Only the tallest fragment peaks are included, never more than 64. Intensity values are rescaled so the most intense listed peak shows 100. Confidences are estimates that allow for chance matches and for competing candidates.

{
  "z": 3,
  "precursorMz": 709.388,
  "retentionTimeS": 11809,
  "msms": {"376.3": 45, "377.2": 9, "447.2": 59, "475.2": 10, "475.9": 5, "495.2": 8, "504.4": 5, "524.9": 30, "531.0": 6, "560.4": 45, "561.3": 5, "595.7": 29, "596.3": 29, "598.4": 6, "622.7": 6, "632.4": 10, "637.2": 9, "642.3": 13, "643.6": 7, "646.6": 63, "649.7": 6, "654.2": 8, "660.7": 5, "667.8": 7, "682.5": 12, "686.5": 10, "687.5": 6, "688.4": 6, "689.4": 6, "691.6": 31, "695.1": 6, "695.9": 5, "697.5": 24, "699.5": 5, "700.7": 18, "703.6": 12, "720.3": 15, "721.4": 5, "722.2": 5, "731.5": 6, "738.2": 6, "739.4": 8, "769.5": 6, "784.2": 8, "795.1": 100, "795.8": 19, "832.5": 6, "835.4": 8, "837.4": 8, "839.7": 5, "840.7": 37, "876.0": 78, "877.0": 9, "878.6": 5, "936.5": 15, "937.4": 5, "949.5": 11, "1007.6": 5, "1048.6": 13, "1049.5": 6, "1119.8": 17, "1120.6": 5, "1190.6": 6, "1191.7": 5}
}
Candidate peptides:
  [+229.1629]-SVSVEFAVAATDC[+57.0215]IAK[+229.1629] (0.99)
Modifications: a TMT 6/10/11-plex tag on the N-terminus, carbamidomethylation on C13 and a TMT 6/10/11-plex tag on K16; Matched intensity: 54%; Bonds covered: 10 of 15; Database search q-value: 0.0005; Protein: Alpha-2-HS-glycoprotein (AHSG, P12763); Protein positions: 196-211; Observed mass: 2125.142 Da; Termini: one end was not made by the enzyme; Stretches of unproven order: S1-E5, F6-A7
Peak labels:
mz,ion
376.3,y1
377.2,y1 13C
447.2,y2
504.4,y7^2
524.9,b8^2
560.4,y3
561.3,y3 13C
595.7,b10^2
646.6,b11^2
720.3,y4
721.4,y4 13C
731.5,b5
784.2,b13^2
835.4,y5
840.7,b14^2
876.0,b15^2
936.5,y6
937.4,y6 13C
949.5,b7
1007.6,y7
1048.6,b8
1049.5,b8 13C
1119.8,b9
1120.6,b9 13C
1190.6,b10
1191.7,b10 13C

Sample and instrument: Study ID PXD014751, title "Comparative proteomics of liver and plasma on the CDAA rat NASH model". Taxon: Rattus norvegicus. Sample conditions: strain: Han Wistar (RjHan:WI); time: 12 weeks on diet; diet: CDAA and CSAA animals mixed in one TMT plex. The digesting enzyme was trypsin. Fragmentation was carried out by CID, with Orbitrap Fusion Lumos as the instrument. Low-resolution MS/MS; allow 0.5 m/z on fragment masses.